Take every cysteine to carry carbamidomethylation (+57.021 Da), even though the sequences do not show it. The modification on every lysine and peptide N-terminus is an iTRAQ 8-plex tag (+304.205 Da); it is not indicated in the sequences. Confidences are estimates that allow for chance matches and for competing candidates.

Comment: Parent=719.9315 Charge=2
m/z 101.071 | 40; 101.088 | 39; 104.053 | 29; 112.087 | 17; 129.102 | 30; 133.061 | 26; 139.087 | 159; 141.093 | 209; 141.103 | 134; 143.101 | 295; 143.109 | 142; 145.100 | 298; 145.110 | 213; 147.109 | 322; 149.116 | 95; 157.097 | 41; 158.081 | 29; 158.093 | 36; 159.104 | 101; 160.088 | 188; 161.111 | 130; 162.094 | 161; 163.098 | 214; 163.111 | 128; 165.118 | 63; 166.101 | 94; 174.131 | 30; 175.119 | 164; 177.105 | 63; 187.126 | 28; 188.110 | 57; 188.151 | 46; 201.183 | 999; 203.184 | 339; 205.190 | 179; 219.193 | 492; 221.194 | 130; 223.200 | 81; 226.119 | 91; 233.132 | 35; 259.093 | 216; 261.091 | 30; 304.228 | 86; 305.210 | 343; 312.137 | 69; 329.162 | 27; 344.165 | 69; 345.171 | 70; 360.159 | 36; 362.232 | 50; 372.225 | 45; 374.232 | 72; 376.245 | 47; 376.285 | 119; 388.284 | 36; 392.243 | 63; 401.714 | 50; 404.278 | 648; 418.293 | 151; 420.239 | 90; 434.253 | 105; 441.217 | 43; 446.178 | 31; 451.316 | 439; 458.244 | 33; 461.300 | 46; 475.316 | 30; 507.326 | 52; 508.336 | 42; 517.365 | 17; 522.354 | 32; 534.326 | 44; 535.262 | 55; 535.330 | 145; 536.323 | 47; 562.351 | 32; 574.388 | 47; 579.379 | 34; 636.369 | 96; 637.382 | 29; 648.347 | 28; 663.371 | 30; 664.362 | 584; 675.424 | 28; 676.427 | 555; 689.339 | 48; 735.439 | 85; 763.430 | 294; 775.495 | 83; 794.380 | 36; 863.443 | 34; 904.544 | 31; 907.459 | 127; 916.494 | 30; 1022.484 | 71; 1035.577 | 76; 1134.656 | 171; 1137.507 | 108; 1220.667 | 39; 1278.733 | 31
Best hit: VMEVPQK, probability 99%
Modifications: only the fixed ones
Elemental formula: C50[13C]14H111N15[15N]2O17S
Mass error: +0.7 ppm
Bond coverage: 6 of 6
From protein: GDP-mannose 4,6-dehydratase (gmd, B0JKM4)
Location: 144-150
Taxon: Microcystis aeruginosa
Precursor neutral mass: 1437.848 Da
Peak annotations:
immonium Q	101.07
immonium M	104.05
tag ion	305.21
int. MEV	360.16
a1	376.29
b1	404.28
y1	451.32
a2	507.33
y2-17	562.35
y2	579.38
a3	636.37
b3	664.36
y3	676.43
a4	735.44
b4	763.43
y4	775.50
y5	904.54
y6	1035.58

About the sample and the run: The sample was obtained from Microcystis aeruginosa. Conditions of this sample: strain: FACHB-905; material: cells; medium: BG-11 with varied phosphorus; time: 7 days; mixed conditions: phosphorus 5.4 mg/L (2 replicates), 0.054 mg/L (3 replicates), 0 mg/L (3 replicates); fraction: SCX fraction 6. Enzyme: trypsin. Instrument used: Q Exactive HF. Fragmentation used: HCD.